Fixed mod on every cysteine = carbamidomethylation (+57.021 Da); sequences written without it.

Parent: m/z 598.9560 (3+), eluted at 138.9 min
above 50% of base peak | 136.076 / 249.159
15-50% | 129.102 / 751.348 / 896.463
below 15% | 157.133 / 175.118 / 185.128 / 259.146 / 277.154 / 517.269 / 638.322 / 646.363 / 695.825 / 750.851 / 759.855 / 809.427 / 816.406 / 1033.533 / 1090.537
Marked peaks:
  136.08 imm(Y)
  175.12 y(1)
  249.16 a(2)
  259.15 b(2)-H2O
  277.15 b(2)
  517.27 y(8)²⁺
  638.32 y(11)²⁺
  695.83 y(12)²⁺
  750.85 y(13)-H2O²⁺
  751.35 y(13)-NH3²⁺
  759.86 y(13)²⁺
  809.43 y(6)
  816.41 y(14)²⁺
  896.46 y(7)
  1033.53 y(8)
  1090.54 y(9)
Best match: YLQDNAGHSSTWFIR (confidence 0.99)
Error: -1.3 ppm; Matched intensity: 86%; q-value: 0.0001; Organism: Pseudomonas putida; Precursor neutral mass: 1793.846 Da; Order not shown by the fragments: N5-A6, S10-I14

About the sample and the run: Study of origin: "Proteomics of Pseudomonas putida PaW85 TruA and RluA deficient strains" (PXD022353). Origin (species): Pseudomonas putida KT2440. Enzyme: trypsin. Instrument | LTQ Orbitrap XL.